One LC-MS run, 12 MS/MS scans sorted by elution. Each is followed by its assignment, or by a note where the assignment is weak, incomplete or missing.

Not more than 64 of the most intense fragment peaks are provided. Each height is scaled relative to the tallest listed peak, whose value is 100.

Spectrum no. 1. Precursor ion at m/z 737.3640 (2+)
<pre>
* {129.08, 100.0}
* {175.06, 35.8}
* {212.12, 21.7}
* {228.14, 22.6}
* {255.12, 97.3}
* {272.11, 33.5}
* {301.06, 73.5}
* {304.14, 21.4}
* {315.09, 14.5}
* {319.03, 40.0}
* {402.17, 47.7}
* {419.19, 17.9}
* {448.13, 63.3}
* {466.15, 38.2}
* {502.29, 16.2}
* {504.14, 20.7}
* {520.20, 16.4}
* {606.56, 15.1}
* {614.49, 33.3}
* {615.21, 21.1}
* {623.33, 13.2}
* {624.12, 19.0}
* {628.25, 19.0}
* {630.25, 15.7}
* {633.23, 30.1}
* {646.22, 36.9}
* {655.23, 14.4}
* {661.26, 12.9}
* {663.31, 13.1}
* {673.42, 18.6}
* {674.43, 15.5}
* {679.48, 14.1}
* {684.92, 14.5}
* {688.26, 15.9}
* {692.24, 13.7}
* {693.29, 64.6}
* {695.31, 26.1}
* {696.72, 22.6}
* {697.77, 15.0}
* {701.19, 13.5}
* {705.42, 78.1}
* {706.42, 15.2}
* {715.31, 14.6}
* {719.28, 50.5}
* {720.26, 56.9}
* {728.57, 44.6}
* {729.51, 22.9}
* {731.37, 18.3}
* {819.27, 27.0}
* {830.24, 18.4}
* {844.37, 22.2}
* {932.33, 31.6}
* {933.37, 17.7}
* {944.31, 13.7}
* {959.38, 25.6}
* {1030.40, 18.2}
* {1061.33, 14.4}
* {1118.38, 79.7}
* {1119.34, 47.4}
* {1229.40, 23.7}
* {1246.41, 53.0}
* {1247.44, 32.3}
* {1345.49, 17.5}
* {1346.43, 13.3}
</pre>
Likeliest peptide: KVQGELE[+57.0215]EAEER
Chance of being right: 85%
Next best: none of these, probability 15%
Elemental formula: C60H100N18O25
Precursor mass error: +1.9 ppm
Explained intensity: 29%
Residues whose order the peaks leave open: A9-E10
Explained peaks: {"y1": 175.06, "b2": 228.14, "y2": 304.14, "y4": 504.14, "y5-H2O": 615.21, "y5": 633.23, "b6": 655.23, "y11++": 673.42, "p-H2O++": 728.57, "y6": 819.27, "y7": 932.33, "y7 isotope": 933.37, "y8": 1061.33, "y9": 1118.38, "y9 isotope": 1119.34, "y10": 1246.41, "y10 isotope": 1247.44, "y11": 1345.49, "y11 isotope": 1346.43}

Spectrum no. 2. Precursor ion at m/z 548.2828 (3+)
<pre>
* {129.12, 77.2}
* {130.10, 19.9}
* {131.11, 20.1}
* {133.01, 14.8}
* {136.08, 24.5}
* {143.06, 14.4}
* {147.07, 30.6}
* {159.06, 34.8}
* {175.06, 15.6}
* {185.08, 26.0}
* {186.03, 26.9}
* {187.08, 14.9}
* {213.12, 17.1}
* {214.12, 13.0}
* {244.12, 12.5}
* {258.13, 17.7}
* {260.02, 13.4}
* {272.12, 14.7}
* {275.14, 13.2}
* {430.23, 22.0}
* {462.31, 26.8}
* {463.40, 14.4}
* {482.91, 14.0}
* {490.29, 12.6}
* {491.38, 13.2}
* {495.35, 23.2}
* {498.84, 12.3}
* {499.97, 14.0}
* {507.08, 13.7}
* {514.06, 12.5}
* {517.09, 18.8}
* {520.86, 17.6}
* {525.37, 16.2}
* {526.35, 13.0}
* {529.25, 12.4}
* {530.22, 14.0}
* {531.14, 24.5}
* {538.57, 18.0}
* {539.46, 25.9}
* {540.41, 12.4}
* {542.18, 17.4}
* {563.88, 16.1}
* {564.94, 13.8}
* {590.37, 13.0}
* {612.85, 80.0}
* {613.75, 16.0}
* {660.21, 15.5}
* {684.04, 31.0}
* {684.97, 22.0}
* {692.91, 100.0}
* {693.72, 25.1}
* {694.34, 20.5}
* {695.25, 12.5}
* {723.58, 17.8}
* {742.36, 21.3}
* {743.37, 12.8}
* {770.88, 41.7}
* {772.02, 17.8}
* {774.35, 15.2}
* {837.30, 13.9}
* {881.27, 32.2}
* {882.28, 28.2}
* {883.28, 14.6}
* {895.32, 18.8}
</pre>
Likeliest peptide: TGVC[+57.0215]PSHESLGELKK as its M+1 isotope
Chance of being right: 99%
Elemental formula: C69H116N20O24S
Explained intensity: 36%
Protein's organism: Exaiptasia diaphana
Residues whose order the peaks leave open: P5-S6, H7-E8, S9-L13
Explained peaks: {"y1-H2O": 129.12, "a2": 131.11, "y1": 147.07, "b2": 159.06, "y2": 275.14, "y9++": 520.86, "p-H2O+++": 542.18, "y11++": 612.85, "b13++ or y12-H2O++": 684.04, "y12++": 692.91, "y13++": 742.36, "y14++": 770.88, "y7": 774.35}

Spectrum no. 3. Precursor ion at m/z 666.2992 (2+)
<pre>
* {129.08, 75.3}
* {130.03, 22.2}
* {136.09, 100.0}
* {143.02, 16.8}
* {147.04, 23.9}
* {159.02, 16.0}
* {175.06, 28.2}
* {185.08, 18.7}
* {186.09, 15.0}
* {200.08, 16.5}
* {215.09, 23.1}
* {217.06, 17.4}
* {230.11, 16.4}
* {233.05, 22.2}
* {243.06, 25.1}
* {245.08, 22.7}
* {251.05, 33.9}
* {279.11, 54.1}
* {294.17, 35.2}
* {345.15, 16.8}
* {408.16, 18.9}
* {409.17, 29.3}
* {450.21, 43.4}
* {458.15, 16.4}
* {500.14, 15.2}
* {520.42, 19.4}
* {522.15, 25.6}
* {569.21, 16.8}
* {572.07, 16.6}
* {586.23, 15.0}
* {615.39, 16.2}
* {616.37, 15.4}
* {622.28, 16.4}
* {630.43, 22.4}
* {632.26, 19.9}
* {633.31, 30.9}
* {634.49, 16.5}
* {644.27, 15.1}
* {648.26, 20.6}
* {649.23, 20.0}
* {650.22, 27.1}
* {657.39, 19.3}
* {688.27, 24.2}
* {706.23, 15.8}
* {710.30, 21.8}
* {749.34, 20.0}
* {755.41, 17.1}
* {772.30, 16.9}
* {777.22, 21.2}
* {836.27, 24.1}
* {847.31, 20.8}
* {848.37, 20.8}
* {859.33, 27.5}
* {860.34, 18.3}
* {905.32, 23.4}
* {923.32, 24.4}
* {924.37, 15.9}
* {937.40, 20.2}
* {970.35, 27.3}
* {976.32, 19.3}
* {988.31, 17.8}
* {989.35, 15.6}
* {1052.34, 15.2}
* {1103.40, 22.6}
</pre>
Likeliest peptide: YDESSVQLDM[+15.9949]K as its M+1 isotope
Chance of being right: 99%
Elemental formula: C55H87N13O23S
Explained intensity: 34%
Protein's organism: Exaiptasia diaphana
Residues whose order the peaks leave open: Y1-D2
Explained peaks: {"y1-H2O": 129.08, "y1": 147.04, "a2": 251.05, "b2": 279.11, "y2": 294.17, "b3": 408.16, "y3": 409.17, "y4": 522.15, "y5-H2O": 632.26, "y5-NH3": 633.31, "y5-NH3 isotope": 634.49, "y5": 650.22, "y6": 749.34, "y7": 836.27, "b8-NH3 or y8-H2O": 905.32, "y8": 923.32, "y8 isotope": 924.37, "y9": 1052.34}

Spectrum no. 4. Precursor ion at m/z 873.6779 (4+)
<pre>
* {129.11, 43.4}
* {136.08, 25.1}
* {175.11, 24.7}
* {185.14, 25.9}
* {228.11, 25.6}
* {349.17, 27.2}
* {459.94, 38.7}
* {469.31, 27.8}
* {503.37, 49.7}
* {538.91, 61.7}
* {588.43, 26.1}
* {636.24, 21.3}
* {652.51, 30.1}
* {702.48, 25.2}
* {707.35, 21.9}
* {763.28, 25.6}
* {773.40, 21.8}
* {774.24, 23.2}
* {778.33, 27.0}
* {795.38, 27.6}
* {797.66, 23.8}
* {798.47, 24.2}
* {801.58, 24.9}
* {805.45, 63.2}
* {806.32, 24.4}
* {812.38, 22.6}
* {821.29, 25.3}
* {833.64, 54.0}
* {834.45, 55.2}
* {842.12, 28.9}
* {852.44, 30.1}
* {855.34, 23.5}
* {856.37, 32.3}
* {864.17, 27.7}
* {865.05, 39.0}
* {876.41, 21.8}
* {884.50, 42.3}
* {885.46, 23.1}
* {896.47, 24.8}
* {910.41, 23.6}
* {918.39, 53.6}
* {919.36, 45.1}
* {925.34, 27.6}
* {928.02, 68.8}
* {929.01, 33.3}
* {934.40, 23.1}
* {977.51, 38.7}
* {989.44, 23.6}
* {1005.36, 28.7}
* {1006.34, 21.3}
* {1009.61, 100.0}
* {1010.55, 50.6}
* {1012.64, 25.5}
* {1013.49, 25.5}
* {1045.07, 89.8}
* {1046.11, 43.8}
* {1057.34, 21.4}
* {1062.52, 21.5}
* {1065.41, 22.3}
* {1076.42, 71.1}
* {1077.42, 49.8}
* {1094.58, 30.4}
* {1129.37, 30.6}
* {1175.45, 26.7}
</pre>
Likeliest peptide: VTYKPSEEAAVQVAYSTGPGEGVIM[+15.9949]SNKDYQR as its M+1 isotope
Chance of being right: 90%
Elemental formula: C151H236N40O53S
Explained intensity: 42%
Protein's organism: Exaiptasia diaphana
Residues whose order the peaks leave open: V1-E7, T17-I24, S26-Q31
Explained peaks: {"Y immonium": 136.08, "y1": 175.11, "b9++": 503.37, "b10++": 538.91, "b11++": 588.43, "b12++": 652.51, "b7": 805.45, "b7 isotope": 806.32, "y16++": 884.50, "y25+++": 896.47, "y7": 910.41, "y17++": 928.02, "b8": 934.40, "b9": 1005.36, "b9 isotope": 1006.34, "y18++": 1009.61, "y19++": 1045.07, "y8": 1057.34, "b10": 1076.42, "b10 isotope": 1077.42, "y20++": 1094.58, "b11": 1175.45}

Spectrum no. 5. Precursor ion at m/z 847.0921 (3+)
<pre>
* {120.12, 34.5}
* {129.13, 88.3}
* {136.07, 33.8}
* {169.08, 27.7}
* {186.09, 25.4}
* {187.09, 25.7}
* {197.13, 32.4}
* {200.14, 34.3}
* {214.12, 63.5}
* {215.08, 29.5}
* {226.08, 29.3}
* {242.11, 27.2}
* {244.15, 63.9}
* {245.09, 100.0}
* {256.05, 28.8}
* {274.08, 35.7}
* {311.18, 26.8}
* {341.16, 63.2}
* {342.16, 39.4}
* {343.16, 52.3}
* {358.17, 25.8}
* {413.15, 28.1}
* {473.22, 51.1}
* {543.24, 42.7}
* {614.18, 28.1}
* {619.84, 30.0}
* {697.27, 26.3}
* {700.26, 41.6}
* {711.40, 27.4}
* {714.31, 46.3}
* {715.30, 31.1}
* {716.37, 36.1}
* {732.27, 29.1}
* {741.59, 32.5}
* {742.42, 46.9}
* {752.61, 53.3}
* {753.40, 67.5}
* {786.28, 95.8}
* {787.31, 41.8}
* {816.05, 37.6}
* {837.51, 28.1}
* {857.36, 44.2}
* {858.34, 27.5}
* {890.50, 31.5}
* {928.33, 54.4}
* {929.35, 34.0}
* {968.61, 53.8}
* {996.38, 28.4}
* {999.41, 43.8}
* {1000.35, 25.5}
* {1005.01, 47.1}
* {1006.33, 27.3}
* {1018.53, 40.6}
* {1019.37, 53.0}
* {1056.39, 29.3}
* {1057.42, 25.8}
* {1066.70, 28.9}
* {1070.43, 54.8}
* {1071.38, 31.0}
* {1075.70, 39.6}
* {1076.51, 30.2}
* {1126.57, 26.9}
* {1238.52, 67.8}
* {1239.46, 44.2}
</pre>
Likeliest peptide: VNEPFIDLQPM[+15.9949]PAAAAAPDDSKPK as its M+1 isotope
Chance of being right: 99%
Elemental formula: C112H176N28O37S
Explained intensity: 37%
Protein's organism: Exaiptasia diaphana
Residues whose order the peaks leave open: V1-N2, P4-I6, D7-Q9, P10-M11, P12-A13, P18-S21, P23-K24
Explained peaks: {"F immonium": 120.12, "a2": 186.09, "y3++": 187.09, "b2": 214.12, "y2-H2O": 226.08, "y2": 244.15, "b3": 343.16, "y13++": 619.84, "b6": 700.26, "y15++": 741.59, "y7": 786.28, "y7 isotope": 787.31, "y8": 857.36, "y8 isotope": 858.34, "y9 or b8": 928.33, "y10": 999.41, "y10 isotope": 1000.35, "b9": 1056.39, "y11": 1070.43, "y11 isotope": 1071.38, "y13": 1238.52, "y13 isotope": 1239.46}

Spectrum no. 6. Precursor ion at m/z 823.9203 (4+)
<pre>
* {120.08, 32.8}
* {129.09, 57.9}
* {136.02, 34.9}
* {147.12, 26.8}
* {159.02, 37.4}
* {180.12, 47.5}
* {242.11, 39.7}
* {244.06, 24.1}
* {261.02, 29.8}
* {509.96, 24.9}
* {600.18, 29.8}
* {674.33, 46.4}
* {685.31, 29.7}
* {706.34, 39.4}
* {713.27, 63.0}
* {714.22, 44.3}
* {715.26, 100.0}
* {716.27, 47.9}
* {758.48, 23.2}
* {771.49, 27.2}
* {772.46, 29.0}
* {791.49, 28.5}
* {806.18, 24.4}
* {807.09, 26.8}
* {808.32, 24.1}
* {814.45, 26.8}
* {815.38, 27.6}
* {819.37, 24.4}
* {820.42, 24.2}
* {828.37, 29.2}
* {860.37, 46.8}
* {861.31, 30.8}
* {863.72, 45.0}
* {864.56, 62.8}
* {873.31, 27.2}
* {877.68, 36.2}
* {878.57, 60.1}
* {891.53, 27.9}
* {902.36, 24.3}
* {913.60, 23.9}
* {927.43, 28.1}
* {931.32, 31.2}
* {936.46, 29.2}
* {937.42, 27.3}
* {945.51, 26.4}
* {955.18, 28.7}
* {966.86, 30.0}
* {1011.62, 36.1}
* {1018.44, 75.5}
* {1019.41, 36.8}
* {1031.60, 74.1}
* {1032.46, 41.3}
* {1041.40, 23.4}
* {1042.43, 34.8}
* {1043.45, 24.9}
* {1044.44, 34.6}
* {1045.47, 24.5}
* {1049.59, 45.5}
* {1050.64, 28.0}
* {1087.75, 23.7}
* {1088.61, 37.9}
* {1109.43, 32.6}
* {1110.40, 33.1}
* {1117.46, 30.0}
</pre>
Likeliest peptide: LQEIHPENAEEISAKQDEIVSAWGNLKDK as its M+1 isotope
Chance of being right: 90%
Elemental formula: C143H227N39O50
Explained intensity: 28%
Protein's organism: Exaiptasia diaphana
Residues whose order the peaks leave open: L1-Q2, E3-D17, G24-D28
Explained peaks: {"y1-H2O": 129.09, "y1": 147.12, "W immonium": 159.02, "b2": 242.11, "y2-H2O": 244.06, "y9++": 509.96, "y6": 674.33, "b14-H2O++": 772.46, "y7": 860.37, "y7 isotope": 861.31, "y8": 931.32, "b17++": 966.86, "y9": 1018.44, "y9 isotope": 1019.41, "b18++": 1031.60, "y10": 1117.46}

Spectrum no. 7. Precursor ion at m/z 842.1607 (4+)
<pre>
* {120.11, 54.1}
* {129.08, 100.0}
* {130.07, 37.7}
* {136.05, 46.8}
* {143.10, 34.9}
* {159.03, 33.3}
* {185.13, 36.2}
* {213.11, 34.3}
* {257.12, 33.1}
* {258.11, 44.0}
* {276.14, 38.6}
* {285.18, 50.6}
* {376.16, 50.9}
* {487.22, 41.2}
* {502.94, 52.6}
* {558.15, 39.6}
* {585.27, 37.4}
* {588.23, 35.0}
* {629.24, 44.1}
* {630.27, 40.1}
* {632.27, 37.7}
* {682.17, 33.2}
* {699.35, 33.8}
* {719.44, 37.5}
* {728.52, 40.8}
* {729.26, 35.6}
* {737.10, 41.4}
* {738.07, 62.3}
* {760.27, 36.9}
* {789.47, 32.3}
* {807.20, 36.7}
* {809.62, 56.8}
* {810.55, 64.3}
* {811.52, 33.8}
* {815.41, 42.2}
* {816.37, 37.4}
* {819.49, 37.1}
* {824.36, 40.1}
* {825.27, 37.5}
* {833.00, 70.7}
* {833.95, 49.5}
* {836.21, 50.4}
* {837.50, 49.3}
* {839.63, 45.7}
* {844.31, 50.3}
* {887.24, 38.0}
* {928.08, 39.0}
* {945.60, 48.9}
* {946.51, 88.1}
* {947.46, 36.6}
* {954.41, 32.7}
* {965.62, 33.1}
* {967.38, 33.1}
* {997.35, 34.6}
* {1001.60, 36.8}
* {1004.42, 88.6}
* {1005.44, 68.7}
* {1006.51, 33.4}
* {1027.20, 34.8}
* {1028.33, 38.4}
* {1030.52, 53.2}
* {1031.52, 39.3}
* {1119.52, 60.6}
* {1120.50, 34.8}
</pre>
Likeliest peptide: HFDISSKPSSATSQPDPYDIADPFKGLGEEK as its M+2 isotope
Chance of being right: 90%
Elemental formula: C149H223N37O52
Explained intensity: 22%
Protein's organism: Exaiptasia diaphana
Residues whose order the peaks leave open: H1-F2, D3-K7, P8-A21, P23-K25, G26-E29, E30-K31
Explained peaks: {"F immonium": 120.11, "Y immonium": 136.05, "b2++": 143.10, "a2 or b4++": 257.12, "y2": 276.14, "b2": 285.18, "y6": 632.27, "y7 or y21+++": 760.27, "b7": 815.41, "y9": 1004.42, "y9 isotope": 1005.44, "y10": 1119.52, "y10 isotope": 1120.50}

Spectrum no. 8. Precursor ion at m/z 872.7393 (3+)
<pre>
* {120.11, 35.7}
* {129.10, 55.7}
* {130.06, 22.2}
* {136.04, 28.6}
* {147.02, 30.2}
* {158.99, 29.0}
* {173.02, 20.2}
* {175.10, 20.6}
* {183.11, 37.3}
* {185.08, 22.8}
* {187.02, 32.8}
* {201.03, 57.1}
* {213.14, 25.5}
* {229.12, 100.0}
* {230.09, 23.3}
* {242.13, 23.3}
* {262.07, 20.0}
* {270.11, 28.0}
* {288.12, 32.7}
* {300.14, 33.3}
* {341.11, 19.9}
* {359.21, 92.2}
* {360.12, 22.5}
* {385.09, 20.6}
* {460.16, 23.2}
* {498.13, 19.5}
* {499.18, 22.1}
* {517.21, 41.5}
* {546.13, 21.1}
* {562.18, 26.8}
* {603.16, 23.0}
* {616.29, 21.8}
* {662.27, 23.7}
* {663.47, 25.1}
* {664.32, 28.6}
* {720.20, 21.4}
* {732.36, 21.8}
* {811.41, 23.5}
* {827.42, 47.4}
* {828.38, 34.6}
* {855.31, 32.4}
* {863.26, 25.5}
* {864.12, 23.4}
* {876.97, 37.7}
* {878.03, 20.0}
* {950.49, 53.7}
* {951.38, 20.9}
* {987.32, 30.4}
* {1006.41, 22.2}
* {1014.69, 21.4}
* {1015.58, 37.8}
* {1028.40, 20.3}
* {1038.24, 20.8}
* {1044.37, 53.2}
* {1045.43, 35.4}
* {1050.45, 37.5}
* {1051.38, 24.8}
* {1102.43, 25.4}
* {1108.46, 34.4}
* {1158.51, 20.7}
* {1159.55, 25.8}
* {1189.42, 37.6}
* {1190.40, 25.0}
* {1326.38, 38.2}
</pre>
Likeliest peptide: LDATDAEFVDVIHSDC[+57.0215]PNVGTPDK as its M+1 isotope
Chance of being right: 99%
Elemental formula: C111H171N29O42S
Explained intensity: 53%
Residues whose order the peaks leave open: L1-D2, D5-E7, V9-V11, P17-N18
Explained peaks: {"F immonium": 120.11, "y1-H2O": 129.10, "y1": 147.02, "a2": 201.03, "b2": 229.12, "y2": 262.07, "b3": 300.14, "y3-H2O": 341.11, "y3": 359.21, "y3 isotope": 360.12, "y4": 460.16, "b5-H2O": 498.13, "y5-H2O or b5-NH3": 499.18, "y5": 517.21, "y6": 616.29, "y13++": 720.20, "y8": 827.42, "b8": 863.26, "y16++": 876.97, "y17++": 950.49, "y9": 987.32, "y18-NH3++ or y18-H2O++": 1006.41, "y19++ or b19++": 1050.45, "y10": 1102.43, "y20++": 1108.46, "y21++ or b11-H2O": 1158.51, "y11": 1189.42, "y11 isotope": 1190.40, "y12": 1326.38}

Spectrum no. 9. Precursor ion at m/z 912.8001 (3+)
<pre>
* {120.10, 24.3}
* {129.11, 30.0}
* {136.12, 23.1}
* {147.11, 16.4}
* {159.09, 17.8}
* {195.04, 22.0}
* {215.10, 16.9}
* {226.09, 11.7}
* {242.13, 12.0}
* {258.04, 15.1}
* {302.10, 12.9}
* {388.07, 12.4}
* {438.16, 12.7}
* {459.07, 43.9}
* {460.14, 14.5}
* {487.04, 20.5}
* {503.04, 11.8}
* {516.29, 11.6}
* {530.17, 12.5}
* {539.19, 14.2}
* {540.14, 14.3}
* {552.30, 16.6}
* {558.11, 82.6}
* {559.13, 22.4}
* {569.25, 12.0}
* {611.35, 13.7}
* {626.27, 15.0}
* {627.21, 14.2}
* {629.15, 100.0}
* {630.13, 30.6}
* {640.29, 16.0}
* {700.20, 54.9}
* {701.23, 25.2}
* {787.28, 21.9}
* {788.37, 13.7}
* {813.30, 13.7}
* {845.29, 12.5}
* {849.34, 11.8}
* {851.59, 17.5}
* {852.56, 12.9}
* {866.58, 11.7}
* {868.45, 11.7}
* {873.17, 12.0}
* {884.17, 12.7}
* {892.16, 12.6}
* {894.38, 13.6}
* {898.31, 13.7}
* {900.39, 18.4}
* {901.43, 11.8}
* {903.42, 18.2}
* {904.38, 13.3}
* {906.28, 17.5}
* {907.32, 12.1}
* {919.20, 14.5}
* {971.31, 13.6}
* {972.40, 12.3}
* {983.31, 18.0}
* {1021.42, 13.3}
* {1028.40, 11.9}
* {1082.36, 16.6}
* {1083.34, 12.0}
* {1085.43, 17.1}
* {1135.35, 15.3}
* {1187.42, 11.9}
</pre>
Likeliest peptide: GHEGGKPQQIAFLGETNALFTTGFSK as its M+1 isotope
Chance of being right: 98%
Elemental formula: C123H187N33O38
Explained intensity: 20%
Protein's organism: Exaiptasia diaphana
Residues whose order the peaks leave open: G1-H2, E3-A11, F12-N17, T22-S25
Explained peaks: {"F immonium": 120.10, "y1-H2O": 129.11, "y1": 147.11, "b2": 195.04, "y4 or b5": 438.16, "y5": 539.19, "b11++": 552.30, "y6": 640.29, "y7": 787.28, "y7 isotope": 788.37, "y8": 900.39, "y8 isotope": 901.43, "y9": 971.31, "y10 or y20++": 1085.43}

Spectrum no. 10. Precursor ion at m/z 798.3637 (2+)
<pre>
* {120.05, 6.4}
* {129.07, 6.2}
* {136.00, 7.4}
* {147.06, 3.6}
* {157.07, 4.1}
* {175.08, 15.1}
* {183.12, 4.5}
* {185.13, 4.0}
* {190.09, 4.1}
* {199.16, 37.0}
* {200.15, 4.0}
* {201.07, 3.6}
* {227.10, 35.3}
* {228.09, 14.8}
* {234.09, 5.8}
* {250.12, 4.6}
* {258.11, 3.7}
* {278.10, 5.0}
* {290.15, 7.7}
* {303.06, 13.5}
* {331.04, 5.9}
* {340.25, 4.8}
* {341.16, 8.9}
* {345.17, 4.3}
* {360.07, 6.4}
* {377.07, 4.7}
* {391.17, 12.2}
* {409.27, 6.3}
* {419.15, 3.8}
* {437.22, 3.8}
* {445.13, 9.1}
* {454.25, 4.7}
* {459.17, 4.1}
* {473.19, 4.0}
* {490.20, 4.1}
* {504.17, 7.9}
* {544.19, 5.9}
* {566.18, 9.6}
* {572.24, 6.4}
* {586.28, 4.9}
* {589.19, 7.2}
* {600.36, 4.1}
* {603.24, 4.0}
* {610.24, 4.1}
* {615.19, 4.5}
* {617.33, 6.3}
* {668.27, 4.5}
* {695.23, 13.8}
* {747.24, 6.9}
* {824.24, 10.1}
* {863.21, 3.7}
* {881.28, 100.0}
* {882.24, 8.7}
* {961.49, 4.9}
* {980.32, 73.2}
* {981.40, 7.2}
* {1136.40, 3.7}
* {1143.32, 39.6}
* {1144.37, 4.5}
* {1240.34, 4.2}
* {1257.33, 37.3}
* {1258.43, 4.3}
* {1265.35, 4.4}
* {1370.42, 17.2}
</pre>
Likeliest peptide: [+57.0215]-C[+57.0215]LEEFLHNFDSK
Chance of being right: 35%
Next best: none of these, probability 65%
Explained peaks: {"F immonium": 120.05, "y1-H2O": 129.07, "y1": 147.06, "a1": 190.09, "y2": 234.09, "a2": 303.06, "b4": 589.19, "y5": 610.24, "y6": 747.24, "y9": 1136.40}

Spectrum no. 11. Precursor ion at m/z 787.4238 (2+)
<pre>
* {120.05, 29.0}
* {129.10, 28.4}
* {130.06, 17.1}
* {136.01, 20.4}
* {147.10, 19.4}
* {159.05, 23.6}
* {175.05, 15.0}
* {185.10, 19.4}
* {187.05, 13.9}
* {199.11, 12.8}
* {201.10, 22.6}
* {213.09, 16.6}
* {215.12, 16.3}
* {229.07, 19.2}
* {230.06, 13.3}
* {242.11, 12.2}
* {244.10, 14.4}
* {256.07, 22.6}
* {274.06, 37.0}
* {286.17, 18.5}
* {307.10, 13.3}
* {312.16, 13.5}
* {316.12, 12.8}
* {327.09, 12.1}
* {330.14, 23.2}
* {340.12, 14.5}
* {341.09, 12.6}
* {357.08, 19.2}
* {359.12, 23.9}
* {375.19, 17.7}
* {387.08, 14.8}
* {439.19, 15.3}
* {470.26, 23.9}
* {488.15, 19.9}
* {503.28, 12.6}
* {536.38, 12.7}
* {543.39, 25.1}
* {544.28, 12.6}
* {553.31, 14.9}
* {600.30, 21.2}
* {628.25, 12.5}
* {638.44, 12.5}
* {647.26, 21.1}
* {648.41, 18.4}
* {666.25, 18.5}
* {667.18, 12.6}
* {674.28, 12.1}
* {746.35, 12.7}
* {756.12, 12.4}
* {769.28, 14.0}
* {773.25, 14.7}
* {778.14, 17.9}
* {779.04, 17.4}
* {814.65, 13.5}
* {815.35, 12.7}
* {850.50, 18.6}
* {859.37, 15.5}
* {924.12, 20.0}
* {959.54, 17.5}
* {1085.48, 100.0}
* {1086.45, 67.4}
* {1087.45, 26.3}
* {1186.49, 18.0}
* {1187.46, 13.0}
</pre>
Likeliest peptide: ASDLTPELVNILC[+57.0215]K as its M+1 isotope
Chance of being right: 99%
Elemental formula: C68H117N17O23S
Explained intensity: 39%
Residues whose order the peaks leave open: A1-S2, P6-E7, N10-L12
Explained peaks: {"y1": 147.10, "b2": 159.05, "b3-H2O": 256.07, "b3": 274.06, "y2": 307.10, "a4": 359.12, "b4": 387.08, "b5-H2O": 470.26, "b5": 488.15, "y9++": 543.39, "y5": 647.26, "y6": 746.35, "p-H2O++": 778.14, "y7": 859.37, "y9": 1085.48, "y9 isotope": 1086.45, "y10": 1186.49, "y10 isotope": 1187.46}

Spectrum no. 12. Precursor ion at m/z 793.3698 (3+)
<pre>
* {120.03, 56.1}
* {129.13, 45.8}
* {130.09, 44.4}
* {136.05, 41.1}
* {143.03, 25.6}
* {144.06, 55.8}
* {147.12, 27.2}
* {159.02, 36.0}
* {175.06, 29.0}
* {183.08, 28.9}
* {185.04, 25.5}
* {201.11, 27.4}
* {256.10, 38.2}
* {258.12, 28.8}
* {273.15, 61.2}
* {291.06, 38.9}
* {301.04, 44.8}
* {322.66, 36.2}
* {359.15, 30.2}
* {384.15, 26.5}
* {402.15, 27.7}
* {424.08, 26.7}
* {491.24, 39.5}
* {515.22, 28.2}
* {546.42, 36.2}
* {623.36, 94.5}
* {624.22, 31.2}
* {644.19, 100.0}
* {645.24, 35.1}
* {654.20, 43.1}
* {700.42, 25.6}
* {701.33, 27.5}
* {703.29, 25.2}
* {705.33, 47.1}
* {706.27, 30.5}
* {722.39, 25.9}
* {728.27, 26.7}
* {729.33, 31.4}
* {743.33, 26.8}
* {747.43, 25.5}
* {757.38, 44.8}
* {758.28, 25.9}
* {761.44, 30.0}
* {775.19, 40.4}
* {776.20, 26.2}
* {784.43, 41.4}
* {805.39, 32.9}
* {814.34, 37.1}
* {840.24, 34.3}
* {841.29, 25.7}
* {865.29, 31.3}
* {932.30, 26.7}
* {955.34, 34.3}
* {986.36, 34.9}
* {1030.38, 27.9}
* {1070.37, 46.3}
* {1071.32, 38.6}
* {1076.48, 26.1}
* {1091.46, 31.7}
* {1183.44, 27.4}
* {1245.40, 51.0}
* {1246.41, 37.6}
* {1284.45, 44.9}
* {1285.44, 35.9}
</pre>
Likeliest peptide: IANTDWASC[+57.0215]LPGPEC[+57.0215]PSNFLK as its M+1 isotope
Chance of being right: 90%
Elemental formula: C104H157N27O33S2
Explained intensity: 33%
Protein's organism: Exaiptasia diaphana
Residues whose order the peaks leave open: I1-A2, N3-D5, A7-L10, P11-G12, P13-E14, P16-N18, F19-L20
Explained peaks: {"F immonium": 120.03, "y1-H2O": 129.13, "y1": 147.12, "W immonium": 159.02, "b2": 185.04, "b5++": 258.12, "b5": 515.22, "y9++": 546.42, "y11++": 623.36, "b12++": 644.19, "b6": 701.33, "y6": 705.33, "y7": 865.29, "y16++": 932.30, "b18++": 986.36, "y9": 1091.46, "y11": 1245.40, "y11 isotope": 1246.41}

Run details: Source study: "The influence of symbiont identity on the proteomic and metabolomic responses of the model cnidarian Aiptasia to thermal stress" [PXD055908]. Sample from Exaiptasia diaphana. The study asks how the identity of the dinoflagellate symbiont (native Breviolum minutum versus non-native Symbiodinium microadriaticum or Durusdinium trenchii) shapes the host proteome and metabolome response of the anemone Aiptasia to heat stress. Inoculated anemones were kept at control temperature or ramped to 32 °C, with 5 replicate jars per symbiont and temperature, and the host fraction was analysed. Host fraction separated from symbionts by centrifugation, freeze-dried; proteins from metabolite-extraction pellet by filter-aided prep (SDC, reduction, alkylation, trypsin), C18 desalting; nanoLC C18 gradient, Orbitrap Fusion Lumos DDA top-20 HCD, ion-trap MS2. Recorded for this sample: material: host tissue fraction (symbionts removed). The protease used was trypsin. Instrument: Orbitrap Fusion Lumos, HCD. Low-resolution MS/MS; allow 0.5 m/z on fragment masses.